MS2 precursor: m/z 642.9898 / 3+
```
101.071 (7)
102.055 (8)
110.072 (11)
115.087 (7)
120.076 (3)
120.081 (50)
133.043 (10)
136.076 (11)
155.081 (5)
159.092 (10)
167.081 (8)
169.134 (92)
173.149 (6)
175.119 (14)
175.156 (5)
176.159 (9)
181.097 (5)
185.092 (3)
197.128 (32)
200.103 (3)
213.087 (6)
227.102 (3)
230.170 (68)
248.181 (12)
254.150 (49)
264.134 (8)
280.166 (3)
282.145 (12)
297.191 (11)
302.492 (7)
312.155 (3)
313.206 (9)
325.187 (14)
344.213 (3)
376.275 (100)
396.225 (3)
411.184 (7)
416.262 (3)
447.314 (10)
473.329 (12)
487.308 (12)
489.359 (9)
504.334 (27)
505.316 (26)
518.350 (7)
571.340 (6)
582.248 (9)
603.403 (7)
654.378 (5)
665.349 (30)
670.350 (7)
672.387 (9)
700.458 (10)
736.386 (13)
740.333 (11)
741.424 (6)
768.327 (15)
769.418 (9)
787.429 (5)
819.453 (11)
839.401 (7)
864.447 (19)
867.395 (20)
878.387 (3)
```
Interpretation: [TMT6plex]-T[Phospho]NGWVPVGAAC[Carbamidomethyl]EK[TMT6plex] 0.99
PTMs: a TMT 6/10/11-plex tag on the N-terminus, phosphorylation on T1, carbamidomethylation on C11 and a TMT 6/10/11-plex tag on K13
Error: -0.0 ppm
Share of listed intensity explained: 49%
Backbone bonds with an ion: 9 of 12
Species: Homo sapiens
Peak labels: y1+ 376.275, tag ion 230.170, PVG internal 254.150, y3+ 665.349, y2+ 505.316, b5+ 867.395, y6+ 864.447, b4+ 768.327, PVGA internal 325.187, y4+ 736.386, y2-H2O+ 487.308, a4+ 740.333, Imm-W 159.092, Imm-C(cam) 133.043, b5-H3PO4+ 769.418, b3+ 582.248, Imm-E 102.055, b4-H3PO4+ 670.350, a5+ 839.401, b1+ 411.184, PVGAA internal 396.225, GAA internal 200.103

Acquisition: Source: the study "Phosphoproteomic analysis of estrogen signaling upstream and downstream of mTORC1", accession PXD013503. The sample under study is from Homo sapiens. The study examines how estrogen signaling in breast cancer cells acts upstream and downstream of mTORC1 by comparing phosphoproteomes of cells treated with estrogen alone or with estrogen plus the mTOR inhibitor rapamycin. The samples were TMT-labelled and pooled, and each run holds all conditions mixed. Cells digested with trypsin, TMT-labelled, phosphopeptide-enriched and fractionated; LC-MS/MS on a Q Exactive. Sample conditions: strain: MCF-7; material: cells; mixed conditions: estrogen; estrogen plus rapamycin. For these measurements the instrument was Q Exactive.